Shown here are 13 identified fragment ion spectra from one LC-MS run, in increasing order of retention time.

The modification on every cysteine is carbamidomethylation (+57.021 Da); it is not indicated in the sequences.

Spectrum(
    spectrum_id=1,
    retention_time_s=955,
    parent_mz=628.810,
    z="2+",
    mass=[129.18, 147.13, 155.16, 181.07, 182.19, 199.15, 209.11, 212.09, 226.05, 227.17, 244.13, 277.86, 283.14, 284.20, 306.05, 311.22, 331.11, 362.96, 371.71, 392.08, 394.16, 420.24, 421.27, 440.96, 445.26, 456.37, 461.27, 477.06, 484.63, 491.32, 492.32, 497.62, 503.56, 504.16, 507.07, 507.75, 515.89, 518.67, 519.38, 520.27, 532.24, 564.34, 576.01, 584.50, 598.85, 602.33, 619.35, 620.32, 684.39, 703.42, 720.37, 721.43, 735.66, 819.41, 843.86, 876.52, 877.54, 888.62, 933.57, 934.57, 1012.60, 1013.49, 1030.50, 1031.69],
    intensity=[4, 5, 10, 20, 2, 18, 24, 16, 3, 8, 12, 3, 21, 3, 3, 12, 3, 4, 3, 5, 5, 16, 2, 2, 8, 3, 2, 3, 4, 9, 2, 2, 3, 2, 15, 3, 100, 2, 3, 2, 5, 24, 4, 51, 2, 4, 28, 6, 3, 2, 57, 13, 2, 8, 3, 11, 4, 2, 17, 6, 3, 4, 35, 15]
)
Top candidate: EPPGGVTSSNSPK, 99%
Ion assignments: y1+ at 147.13; y2+ at 244.13; y3+ at 331.11; y4+ at 445.26; y5+ at 532.24; y6+ at 619.35; y7+ at 720.37; y8+ at 819.41; y9+ at 876.52; y10+ at 933.57; y11+ at 1030.50; y11++ at 515.89; y12++ at 564.34; y1-H2O+ at 129.18; y6-NH3+ at 602.33; y7-NH3+ at 703.42; y11-H2O+ at 1012.60; b2-H2O+ at 209.11; b5-H2O+ at 420.24; b6-H2O+ at 519.38; a2+ at 199.15; b5-H2O+ isotope at 421.27; y7+ isotope at 721.43; y9+ isotope at 877.54; y10+ isotope at 934.57; y11+ isotope at 1031.69

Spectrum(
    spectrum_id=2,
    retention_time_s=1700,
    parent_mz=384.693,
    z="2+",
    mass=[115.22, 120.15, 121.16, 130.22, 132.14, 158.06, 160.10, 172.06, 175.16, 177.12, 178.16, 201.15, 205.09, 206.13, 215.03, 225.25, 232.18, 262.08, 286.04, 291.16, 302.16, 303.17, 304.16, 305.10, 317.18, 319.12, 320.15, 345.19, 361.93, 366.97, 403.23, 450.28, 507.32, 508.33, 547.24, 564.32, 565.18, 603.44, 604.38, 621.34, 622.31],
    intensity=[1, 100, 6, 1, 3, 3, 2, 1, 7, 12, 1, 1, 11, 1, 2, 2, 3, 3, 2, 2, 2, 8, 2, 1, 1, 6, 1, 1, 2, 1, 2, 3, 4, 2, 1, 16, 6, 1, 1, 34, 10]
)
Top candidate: FGGGFAGR, 99%
Ion assignments: y1+ at 175.16; y2+ at 232.18; y3+ at 303.17; y4+ at 450.28; y5+ at 507.32; y6+ at 564.32; y7+ at 621.34; b2+ at 205.09; b3+ at 262.08; b4+ at 319.12; y1-NH3+ at 158.06; a2+ at 177.12; a4+ at 291.16; y5+ isotope at 508.33; y6+ isotope at 565.18; y7+ isotope at 622.31

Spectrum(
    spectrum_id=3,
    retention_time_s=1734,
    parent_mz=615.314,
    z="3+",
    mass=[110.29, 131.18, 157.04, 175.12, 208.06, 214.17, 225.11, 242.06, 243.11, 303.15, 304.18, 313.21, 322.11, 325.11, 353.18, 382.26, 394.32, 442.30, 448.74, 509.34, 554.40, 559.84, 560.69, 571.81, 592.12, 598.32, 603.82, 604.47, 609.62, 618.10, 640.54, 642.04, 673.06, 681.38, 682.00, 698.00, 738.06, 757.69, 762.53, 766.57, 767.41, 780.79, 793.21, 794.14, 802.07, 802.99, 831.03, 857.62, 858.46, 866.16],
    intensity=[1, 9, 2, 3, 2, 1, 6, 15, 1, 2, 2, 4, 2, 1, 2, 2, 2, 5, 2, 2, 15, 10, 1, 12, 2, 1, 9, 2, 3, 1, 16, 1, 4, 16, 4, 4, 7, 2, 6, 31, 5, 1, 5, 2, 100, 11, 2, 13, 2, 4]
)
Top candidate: LQAGLQDTTEQAREGAR, 99%
Ion assignments: y1+ at 175.12; y10++ at 559.84; y12++ at 681.38; y13++ at 738.06; y14++ at 766.57; y15++ at 802.07; y16++ at 866.16; b2+ at 242.06; b3+ at 313.21; y16-H2O+++ at 571.81; b2-NH3+ at 225.11; b4-NH3+ at 353.18; b13-H2O++ at 698.00; b14-H2O++ at 762.53; prec-H2O+++ at 609.62

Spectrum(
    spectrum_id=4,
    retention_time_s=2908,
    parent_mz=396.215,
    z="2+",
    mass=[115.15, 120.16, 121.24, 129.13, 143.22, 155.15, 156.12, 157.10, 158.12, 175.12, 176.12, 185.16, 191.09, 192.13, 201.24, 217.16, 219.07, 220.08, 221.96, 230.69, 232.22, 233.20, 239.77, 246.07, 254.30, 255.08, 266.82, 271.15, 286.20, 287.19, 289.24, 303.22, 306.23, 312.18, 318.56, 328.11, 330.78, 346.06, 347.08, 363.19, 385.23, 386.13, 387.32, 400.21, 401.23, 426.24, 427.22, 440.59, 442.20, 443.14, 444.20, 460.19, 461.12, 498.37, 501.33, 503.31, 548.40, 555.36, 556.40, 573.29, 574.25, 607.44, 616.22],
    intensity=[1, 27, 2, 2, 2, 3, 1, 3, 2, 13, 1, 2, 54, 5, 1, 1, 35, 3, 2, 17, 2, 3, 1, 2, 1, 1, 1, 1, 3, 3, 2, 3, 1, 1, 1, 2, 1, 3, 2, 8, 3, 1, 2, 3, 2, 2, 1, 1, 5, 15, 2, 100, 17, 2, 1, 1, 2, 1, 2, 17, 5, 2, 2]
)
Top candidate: AFIPGMR, 99%
Ion assignments: y1+ at 175.12; y3+ at 363.19; y4+ at 460.19; y4++ at 230.69; y5+ at 573.29; b2+ at 219.07; y1-H2O+ at 157.10; y3-NH3+ at 346.06; y4-H2O+ at 442.20; y4-NH3+ at 443.14; a2+ at 191.09; prec-H2O++ at 387.32; immonium F at 120.16; y4-NH3+ isotope at 444.20; y4+ isotope at 461.12; y5+ isotope at 574.25

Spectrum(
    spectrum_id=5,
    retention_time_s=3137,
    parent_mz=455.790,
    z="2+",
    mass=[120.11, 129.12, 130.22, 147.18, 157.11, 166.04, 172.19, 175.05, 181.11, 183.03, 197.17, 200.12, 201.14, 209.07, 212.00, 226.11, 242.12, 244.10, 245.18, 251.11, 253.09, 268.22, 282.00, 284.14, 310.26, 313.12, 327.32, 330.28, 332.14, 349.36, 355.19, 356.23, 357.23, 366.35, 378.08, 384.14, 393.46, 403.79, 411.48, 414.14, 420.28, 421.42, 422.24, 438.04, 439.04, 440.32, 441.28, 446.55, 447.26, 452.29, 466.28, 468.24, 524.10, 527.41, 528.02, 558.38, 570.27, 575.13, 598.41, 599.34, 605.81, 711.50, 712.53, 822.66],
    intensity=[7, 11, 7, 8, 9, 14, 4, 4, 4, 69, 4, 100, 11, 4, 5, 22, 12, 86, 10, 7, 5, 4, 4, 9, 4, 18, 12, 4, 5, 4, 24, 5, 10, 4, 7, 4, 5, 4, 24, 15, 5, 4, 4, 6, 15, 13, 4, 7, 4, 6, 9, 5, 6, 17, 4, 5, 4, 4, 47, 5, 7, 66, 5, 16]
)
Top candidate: AQLAIGLPK, 99%
Ion assignments: y1+ at 147.18; y2+ at 244.10; y3+ at 357.23; y4+ at 414.14; y5+ at 527.41; y6+ at 598.41; y7+ at 711.50; y8++ at 420.28; b2+ at 200.12; b3+ at 313.12; y1-H2O+ at 129.12; y2-H2O+ at 226.11; b2-NH3+ at 183.03; a2+ at 172.19; y6+ isotope at 599.34; y7+ isotope at 712.53

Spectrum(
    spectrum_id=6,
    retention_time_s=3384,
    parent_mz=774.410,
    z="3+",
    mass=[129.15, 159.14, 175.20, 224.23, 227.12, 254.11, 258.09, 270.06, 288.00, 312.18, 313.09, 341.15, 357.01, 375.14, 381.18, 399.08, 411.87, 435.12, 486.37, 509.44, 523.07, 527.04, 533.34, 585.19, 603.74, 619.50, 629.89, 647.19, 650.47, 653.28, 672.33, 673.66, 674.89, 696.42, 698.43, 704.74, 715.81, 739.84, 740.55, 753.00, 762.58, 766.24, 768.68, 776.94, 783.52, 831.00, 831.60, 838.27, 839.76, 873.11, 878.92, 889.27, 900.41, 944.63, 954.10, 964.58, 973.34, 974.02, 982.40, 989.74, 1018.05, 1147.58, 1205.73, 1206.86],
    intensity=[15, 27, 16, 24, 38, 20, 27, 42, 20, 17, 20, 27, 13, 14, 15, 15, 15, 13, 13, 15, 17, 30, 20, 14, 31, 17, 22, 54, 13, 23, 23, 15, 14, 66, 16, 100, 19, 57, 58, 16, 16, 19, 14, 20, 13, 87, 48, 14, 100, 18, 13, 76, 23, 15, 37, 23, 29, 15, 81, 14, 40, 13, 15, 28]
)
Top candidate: ESAAGEVQAADSPNGLKPLPTLR, 95%
Ion assignments: y1+ at 175.20; y4+ at 486.37; y6+ at 696.42; y11+ at 1205.73; y11++ at 603.74; y12++ at 647.19; y13++ at 704.74; y14++ at 739.84; y16++ at 839.76; y17++ at 889.27; y19++ at 982.40; b4-H2O+ at 341.15; b3-H2O+ or y2-H2O+ at 270.06; b3+ or y2+ at 288.00; prec-H2O+++ at 768.68

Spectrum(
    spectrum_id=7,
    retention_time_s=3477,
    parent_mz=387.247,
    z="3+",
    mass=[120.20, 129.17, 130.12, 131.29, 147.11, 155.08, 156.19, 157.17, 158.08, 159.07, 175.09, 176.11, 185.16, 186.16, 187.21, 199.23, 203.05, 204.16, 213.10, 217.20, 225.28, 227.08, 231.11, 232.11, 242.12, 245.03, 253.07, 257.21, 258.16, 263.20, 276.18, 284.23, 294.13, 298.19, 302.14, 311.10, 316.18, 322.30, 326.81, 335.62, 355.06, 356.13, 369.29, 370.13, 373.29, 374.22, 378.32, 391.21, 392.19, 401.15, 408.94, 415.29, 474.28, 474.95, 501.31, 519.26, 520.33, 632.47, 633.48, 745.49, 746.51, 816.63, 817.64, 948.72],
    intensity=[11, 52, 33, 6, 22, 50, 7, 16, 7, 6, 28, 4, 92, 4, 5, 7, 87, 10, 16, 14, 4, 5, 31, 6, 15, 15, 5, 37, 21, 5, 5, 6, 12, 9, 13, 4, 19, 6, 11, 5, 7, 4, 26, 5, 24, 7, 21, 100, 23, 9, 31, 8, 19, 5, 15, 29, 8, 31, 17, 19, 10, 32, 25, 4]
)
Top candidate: IVMAIIKPFK, 99%
Ion assignments: y1+ at 147.11; y2+ at 294.13; y3+ at 391.21; y4+ at 519.26; y5+ at 632.47; y6+ at 745.49; y7+ at 816.63; y7++ at 408.94; y8++ at 474.28; b2+ at 213.10; b4+ at 415.29; y1-H2O+ at 129.17; y2-H2O+ at 276.18; y4-H2O+ at 501.31; a2+ at 185.16; a3+ at 316.18; y6++ or y3-H2O+ at 373.29; immonium F at 120.20; y3+ isotope at 392.19; y4+ isotope at 520.33; y5+ isotope at 633.48; y6+ isotope at 746.51

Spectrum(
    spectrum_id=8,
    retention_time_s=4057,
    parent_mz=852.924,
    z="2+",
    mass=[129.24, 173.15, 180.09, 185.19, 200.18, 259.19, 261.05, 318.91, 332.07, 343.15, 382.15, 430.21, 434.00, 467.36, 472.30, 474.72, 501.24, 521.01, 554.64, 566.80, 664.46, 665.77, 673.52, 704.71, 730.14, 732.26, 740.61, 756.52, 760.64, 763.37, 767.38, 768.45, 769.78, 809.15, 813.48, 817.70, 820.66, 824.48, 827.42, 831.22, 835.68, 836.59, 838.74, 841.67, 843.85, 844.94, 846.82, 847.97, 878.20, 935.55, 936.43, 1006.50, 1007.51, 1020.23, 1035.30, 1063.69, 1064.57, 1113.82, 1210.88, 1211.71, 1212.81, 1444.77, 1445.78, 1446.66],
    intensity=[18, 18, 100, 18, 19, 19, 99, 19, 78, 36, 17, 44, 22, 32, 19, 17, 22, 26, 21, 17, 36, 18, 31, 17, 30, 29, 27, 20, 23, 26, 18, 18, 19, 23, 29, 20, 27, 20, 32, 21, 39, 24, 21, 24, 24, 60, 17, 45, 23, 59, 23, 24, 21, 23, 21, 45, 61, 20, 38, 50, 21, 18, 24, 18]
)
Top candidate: IM[Oxidation]AYFGAGTLYASPAR, 99%
Ion assignments: y3+ at 343.15; y4+ at 430.21; y5+ at 501.24; y6+ at 664.46; y9+ at 935.55; y10+ at 1006.50; y11+ at 1063.69; y12+ at 1210.88; y14+ at 1444.77; b2+ at 261.05; b3+ at 332.07; b8+ at 827.42; a4+ at 467.36; prec-H2O++ at 843.85; y9+ isotope at 936.43

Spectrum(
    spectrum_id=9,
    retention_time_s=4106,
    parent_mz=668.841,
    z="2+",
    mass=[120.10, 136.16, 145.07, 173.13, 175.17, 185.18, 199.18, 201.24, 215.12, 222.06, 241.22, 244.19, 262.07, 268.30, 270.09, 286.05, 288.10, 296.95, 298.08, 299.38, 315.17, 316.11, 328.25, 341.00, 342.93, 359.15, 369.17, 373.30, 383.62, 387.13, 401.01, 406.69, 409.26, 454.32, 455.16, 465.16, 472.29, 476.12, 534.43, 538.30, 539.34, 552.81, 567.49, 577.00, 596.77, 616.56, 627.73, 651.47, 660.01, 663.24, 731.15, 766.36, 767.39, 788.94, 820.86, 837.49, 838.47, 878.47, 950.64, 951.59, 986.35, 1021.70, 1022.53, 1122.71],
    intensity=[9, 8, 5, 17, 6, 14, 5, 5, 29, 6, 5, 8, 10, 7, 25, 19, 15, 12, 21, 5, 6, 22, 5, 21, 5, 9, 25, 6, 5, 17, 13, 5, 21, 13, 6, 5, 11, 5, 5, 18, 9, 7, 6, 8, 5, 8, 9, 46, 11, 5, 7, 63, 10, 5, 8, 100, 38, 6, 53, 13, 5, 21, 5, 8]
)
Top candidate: VDTALADLEFSR, 99%
Ion assignments: y1+ at 175.17; y2+ at 262.07; y3+ at 409.26; y4+ at 538.30; y5+ at 651.47; y6+ at 766.36; y7+ at 837.49; y8+ at 950.64; y9+ at 1021.70; y10+ at 1122.71; b2+ at 215.12; b3+ at 316.11; b4+ at 387.13; y2-H2O+ at 244.19; b3-H2O+ at 298.08; b4-H2O+ at 369.17; a3+ at 288.10; a4+ at 359.15; a5+ at 472.29; prec-H2O++ at 660.01; immonium F at 120.10; y6+ isotope at 767.39; y7+ isotope at 838.47; y8+ isotope at 951.59; y9+ isotope at 1022.53

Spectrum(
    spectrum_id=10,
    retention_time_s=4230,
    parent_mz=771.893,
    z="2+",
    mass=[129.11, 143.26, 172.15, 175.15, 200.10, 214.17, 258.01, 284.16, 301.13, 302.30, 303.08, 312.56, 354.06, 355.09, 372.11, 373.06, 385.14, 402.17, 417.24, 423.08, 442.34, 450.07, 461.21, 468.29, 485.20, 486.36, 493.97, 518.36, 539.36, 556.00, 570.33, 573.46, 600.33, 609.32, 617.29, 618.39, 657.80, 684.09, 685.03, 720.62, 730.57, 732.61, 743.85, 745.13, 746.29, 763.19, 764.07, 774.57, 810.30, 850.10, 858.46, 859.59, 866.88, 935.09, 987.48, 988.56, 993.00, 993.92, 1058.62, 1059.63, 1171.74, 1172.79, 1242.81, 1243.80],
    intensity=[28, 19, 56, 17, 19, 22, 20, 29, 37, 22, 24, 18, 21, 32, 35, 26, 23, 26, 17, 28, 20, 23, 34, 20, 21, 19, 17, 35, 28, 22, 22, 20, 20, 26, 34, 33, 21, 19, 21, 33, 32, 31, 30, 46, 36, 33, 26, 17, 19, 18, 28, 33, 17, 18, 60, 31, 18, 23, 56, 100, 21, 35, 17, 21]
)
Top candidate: NGEALAEIQAEIER, 99%
Ion assignments: y1+ at 175.15; y3+ at 417.24; y5+ at 617.29; y7+ at 858.46; y8+ at 987.48; y9+ at 1058.62; y10+ at 1171.74; b2+ at 172.15; b3+ at 301.13; b4+ at 372.11; b5+ at 485.20; y5-NH3+ at 600.33; b3-NH3+ at 284.16; b4-H2O+ at 354.06; b4-NH3+ at 355.09; b5-NH3+ at 468.29; b6-NH3+ at 539.36; prec-H2O++ at 763.19; y8+ isotope at 988.56

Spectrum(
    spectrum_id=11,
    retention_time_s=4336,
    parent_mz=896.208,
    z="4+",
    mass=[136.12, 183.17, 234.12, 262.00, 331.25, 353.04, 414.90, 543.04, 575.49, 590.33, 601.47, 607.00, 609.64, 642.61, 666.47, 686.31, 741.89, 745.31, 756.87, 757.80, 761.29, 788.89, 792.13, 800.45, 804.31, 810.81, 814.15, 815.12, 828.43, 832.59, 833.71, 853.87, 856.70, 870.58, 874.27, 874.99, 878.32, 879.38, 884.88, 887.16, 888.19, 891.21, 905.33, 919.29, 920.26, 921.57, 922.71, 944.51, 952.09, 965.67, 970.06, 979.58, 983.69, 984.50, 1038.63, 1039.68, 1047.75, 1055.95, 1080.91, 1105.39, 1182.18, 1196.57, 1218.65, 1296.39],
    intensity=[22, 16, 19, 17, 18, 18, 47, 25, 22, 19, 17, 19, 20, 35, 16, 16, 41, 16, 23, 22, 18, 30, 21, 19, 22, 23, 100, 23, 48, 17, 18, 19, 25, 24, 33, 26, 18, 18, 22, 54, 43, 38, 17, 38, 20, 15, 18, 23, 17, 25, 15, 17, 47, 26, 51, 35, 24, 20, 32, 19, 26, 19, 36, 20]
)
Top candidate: HDLPRPFHVLATQNPIEQEGTYPLPEAQLDR, 90%
Ion assignments: y7+ at 828.43; y7++ at 414.90; y9+ at 1038.63; b10++ at 607.00; b11++ at 642.61; b13++ at 756.87; b14++ at 814.15; b15+++ at 575.49; b16++ at 919.29; b17++ at 983.69; b18++ at 1047.75; b19+++ at 741.89; b21-H2O++ at 1182.18; y10++ or b5-H2O+ at 601.47; immonium Y at 136.12; y9+ isotope at 1039.68

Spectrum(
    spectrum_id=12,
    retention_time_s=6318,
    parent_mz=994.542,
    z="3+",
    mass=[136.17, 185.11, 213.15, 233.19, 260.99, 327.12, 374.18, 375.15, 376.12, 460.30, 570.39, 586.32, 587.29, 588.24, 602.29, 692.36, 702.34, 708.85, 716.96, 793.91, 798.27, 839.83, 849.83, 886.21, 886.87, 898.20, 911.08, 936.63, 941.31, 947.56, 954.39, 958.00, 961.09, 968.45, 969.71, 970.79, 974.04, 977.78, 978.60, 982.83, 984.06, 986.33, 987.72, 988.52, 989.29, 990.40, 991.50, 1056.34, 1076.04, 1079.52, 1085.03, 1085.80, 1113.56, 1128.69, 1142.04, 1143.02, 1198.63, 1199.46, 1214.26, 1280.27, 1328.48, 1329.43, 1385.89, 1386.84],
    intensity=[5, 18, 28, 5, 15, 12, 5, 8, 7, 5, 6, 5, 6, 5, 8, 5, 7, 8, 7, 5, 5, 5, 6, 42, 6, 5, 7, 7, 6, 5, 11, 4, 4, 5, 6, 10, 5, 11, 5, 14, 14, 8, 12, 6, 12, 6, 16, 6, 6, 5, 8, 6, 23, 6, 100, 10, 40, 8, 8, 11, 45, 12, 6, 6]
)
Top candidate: VLNPYLGGGFGSGLRPQYQLFLAMLAAK, 90%
Ion assignments: y9+ at 977.78; y17++ at 954.39; y18++ at 982.83; y19++ at 1056.34; y21++ at 1113.56; y22++ at 1142.04; y23++ at 1198.63; y25++ at 1328.48; y25+++ at 886.21; b2+ at 213.15; b3+ at 327.12; y6-H2O+ at 586.32; a2+ at 185.11; immonium Y at 136.17; y9+ isotope at 978.60

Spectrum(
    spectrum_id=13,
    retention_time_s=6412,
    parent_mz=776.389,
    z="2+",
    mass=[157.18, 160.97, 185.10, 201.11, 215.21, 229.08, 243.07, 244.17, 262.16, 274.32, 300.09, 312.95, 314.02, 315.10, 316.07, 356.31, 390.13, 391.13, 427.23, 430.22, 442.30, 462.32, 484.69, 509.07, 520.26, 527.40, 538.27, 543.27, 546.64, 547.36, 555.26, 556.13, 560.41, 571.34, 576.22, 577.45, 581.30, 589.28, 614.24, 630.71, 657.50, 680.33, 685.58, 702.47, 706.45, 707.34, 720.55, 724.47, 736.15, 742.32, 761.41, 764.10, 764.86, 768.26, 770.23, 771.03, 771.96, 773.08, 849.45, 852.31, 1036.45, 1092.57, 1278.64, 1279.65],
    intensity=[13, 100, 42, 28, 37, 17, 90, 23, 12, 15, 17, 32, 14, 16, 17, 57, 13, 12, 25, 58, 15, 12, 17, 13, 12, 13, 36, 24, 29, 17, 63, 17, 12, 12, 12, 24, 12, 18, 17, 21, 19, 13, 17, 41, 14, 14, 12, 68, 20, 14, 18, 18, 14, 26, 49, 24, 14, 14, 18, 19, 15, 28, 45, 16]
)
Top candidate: LEIAQFFNEADIAA, 99%
Ion assignments: y2+ at 160.97; y3+ at 274.32; y6+ at 589.28; b2+ at 243.07; b3+ at 356.31; b4+ at 427.23; b5+ at 555.26; b6+ at 702.47; b7+ at 849.45; b9+ at 1092.57; b11+ at 1278.64; y5-H2O+ at 442.30; y6-H2O+ at 571.34; b5-NH3+ at 538.27; a2+ at 215.21; a5+ at 527.40; b5+ isotope at 556.13; b11+ isotope at 1279.65

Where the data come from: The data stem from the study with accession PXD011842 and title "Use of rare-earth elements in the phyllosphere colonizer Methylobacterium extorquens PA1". The sample was sourced from Methylorubrum extorquens PA1. Sample details: strain: PA1; material: bacterial cells; setting: in planta (Arabidopsis thaliana phyllosphere). Digestion enzyme: trypsin. Peptides were fragmented with HCD and the spectra were recorded on Orbitrap Fusion. The fragment scans are low resolution (about ±0.5 m/z).